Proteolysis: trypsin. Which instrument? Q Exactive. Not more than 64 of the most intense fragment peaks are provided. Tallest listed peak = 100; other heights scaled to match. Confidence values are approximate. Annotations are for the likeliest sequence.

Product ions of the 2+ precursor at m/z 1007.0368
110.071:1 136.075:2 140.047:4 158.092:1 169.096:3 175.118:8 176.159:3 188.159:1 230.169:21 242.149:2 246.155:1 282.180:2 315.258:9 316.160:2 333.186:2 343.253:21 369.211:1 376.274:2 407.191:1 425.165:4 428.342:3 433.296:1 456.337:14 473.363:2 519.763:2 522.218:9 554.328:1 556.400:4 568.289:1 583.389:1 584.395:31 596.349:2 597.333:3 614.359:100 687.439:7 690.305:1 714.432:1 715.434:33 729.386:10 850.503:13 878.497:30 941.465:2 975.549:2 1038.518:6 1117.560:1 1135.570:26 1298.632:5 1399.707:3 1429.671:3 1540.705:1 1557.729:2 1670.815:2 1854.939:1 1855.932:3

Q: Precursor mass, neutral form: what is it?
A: 2012.059 Da. Working: subtract the proton mass 1.00728 from the m/z, then multiply by 2.

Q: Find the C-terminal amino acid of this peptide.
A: Arginine, written R.

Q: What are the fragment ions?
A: 175.118 y(1) +R | 246.155 y(2) +A | 333.186 y(3) +S | 614.359 y(6) +PAI | 729.386 y(7) +D | 941.465 y(9) +PD | 1038.518 y(10) +P | 519.763 y(10)(2+) | 1135.570 y(11) +P | 568.289 y(11)(2+) | 1298.632 y(12) +Y | 1429.671 y(13) +M | 1557.729 y(14) +Q | 1670.815 y(15) +L | 343.253 b(1) +[TMT6plex]-L | 456.337 b(2) +L | 584.395 b(3) +Q | 715.434 b(4) +M | 878.497 b(5) +Y | 975.549 b(6) +P | 1399.707 b(10) | 158.092 y(1)-NH3 | 316.160 y(3)-NH3 | 596.349 y(6)-H2O | 597.333 y(6)-NH3 | 1117.560 y(11)-H2O | 1540.705 y(14)-NH3 | 315.258 a(1) | 428.342 a(2) | 556.400 a(3) | 687.439 a(4) | 850.503 a(5) | 169.096 PA internal | 242.149 LQ internal | 282.180 PAI internal | 369.211 PAIS internal | 407.191 PPPD internal | 425.165 PPDD internal | 522.218 PPPDD internal | 136.075 imm Y | 230.169 cleaved tag

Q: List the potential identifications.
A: [TMT6plex]-LLQMYPPPDDPAISAR, almost certain